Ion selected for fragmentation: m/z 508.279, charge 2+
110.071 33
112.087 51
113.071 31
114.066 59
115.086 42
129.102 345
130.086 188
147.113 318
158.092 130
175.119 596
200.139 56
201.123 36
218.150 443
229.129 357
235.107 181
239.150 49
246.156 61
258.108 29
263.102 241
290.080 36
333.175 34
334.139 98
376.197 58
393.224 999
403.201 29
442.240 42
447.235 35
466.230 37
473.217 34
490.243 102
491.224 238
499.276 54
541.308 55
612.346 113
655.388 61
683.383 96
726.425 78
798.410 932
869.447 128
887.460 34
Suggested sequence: VRGEVAADAK
Conf.: very high
Chemical formula: C42H74N14O15
Backbone bonds with an ion: 6 of 9
Neutral mass: 1014.543 Da
Fragment ions:
147.11,y1
218.15,y2
333.18,y3
442.24,b4
541.31,b5
612.35,b6
683.38,b7
798.41,b8
869.45,b9
129.10,y1-H2O
130.09,y1-NH3
200.14,y2-H2O
201.12,y2-NH3
239.15,b2-NH3
655.39,a7
499.28,precursor-H2O++
258.11,internal AAD
112.09,immonium R-NH3

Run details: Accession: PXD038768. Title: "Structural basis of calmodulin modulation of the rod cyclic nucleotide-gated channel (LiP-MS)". The sample analysed here came from Bos taurus. Sample details: material: rod outer segment membranes. The digestion used trypsin. Fragment spectra were generated by HCD and measured on Orbitrap Exploris 480.